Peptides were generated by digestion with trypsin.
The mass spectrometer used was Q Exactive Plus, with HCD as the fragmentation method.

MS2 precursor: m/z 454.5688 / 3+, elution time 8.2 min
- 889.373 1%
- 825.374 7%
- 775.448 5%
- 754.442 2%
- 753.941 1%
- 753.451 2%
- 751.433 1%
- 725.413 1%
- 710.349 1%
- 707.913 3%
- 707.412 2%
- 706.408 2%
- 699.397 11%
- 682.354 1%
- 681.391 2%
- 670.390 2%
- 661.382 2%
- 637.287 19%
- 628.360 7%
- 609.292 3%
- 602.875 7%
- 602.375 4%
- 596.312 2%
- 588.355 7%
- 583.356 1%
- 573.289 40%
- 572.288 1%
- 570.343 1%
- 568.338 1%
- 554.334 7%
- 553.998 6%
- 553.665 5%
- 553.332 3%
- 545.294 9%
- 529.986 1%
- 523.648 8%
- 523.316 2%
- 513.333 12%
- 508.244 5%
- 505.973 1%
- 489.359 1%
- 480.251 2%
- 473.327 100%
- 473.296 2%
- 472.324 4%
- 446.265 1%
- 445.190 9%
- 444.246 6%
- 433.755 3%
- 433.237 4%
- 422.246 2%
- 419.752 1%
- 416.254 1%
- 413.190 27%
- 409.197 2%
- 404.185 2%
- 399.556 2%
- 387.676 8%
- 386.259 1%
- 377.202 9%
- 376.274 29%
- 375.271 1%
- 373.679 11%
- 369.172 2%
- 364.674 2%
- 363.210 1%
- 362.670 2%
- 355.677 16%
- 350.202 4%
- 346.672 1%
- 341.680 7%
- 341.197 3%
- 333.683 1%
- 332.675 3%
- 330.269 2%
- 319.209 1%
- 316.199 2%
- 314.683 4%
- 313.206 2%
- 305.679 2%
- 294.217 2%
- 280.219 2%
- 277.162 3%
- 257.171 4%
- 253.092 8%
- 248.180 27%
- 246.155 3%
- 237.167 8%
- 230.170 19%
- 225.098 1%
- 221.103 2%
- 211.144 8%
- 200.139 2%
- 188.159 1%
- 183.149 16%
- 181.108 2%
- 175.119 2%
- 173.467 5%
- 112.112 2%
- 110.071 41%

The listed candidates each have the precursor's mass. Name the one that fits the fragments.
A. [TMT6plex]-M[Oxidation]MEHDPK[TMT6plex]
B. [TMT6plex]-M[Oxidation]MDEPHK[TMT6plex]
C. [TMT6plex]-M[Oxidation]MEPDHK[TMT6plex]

A.

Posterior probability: 95%
Ions assigned: y1+ 376.274, y2+ 473.327, y2++ 237.167, y3+ 588.355, y4+ 725.413, y4++ 363.210, b1+ 377.202, b2+ 508.244, b3+ 637.287, b4++ 387.676, b5+ 889.373, b5++ 445.190, y3-H2O+ 570.343, b2-CH4SO+ 444.246, b3-CH4SO+ 573.289, b4-CH4SO+ 710.349, b5-CH4SO+ 825.374, a2+ 480.251, a3+ 609.292, p-CH4SO+++ 433.237, imm. H 110.071, whole tag 230.170